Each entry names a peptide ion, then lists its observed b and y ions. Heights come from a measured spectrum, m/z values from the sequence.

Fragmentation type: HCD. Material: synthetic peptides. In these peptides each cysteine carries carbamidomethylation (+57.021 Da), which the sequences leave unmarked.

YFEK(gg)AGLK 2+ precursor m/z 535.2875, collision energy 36
147.113 | 27 = y1,
260.197 | 9 = y2,
311.139 | 15 = b2,
317.218 | 31 = y3,
388.255 | 51 = y4,
453.756 | 8 = y7²⁺,
630.393 | 49 = y5,
759.436 | 100 = y6,
906.504 | 71 = y7

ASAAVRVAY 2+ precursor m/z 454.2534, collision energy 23
159.076 | 39 = b2,
182.081 | 43 = y1,
230.114 | 11 = b3,
253.118 | 12 = y2,
278.664 | 2 = b6²⁺,
301.151 | 19 = b4,
328.198 | 7 = b7²⁺,
339.700 | 2 = y6²⁺,
352.187 | 2 = y3,
363.716 | 11 = b8²⁺,
375.219 | 21 = y7²⁺,
400.219 | 4 = b5,
418.735 | 17 = y8²⁺,
508.288 | 27 = y4,
556.320 | 8 = b6,
607.356 | 63 = y5,
655.389 | 21 = b7,
678.393 | 78 = y6,
726.426 | 44 = b8,
749.430 | 100 = y7,
836.462 | 16 = y8

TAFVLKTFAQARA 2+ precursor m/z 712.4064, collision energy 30
173.092 | 21 = b2,
246.156 | 3 = y2,
317.193 | 5 = y3,
320.160 | 91 = b3,
419.229 | 51 = b4,
445.252 | 8 = y4,
446.754 | 9 = y8²⁺,
503.296 | 13 = y9²⁺,
516.289 | 15 = y5,
532.313 | 14 = b5,
552.830 | 15 = y10²⁺,
626.364 | 47 = y11²⁺,
660.408 | 3 = b6,
661.883 | 6 = y12²⁺,
663.357 | 30 = y6,
667.883 | 7 = b12²⁺,
761.456 | 9 = b7,
764.405 | 100 = y7,
892.500 | 82 = y8,
1005.584 | 70 = y9,
1104.652 | 14 = y10,
1251.721 | 6 = y11

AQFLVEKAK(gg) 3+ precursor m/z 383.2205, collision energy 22
200.103 | 55 = b2,
230.648 | 2 = y3²⁺,
261.156 | 37 = y1,
295.169 | 4 = y4²⁺,
344.703 | 11 = y5²⁺,
347.171 | 48 = b3,
401.245 | 8 = y6²⁺,
474.779 | 29 = y7²⁺,
538.809 | 2 = y8²⁺,
559.324 | 11 = b5,
589.330 | 100 = y4,
688.399 | 82 = y5,
801.483 | 10 = y6

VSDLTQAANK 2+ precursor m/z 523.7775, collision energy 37
147.113 | 17 = y1,
187.108 | 51 = b2,
261.156 | 55 = y2,
302.135 | 58 = b3,
332.193 | 49 = y3,
403.230 | 71 = y4,
415.219 | 3 = b4,
516.266 | 1 = b5,
531.289 | 33 = y5,
632.336 | 100 = y6,
745.420 | 38 = y7,
860.447 | 60 = y8,
947.479 | 82 = y9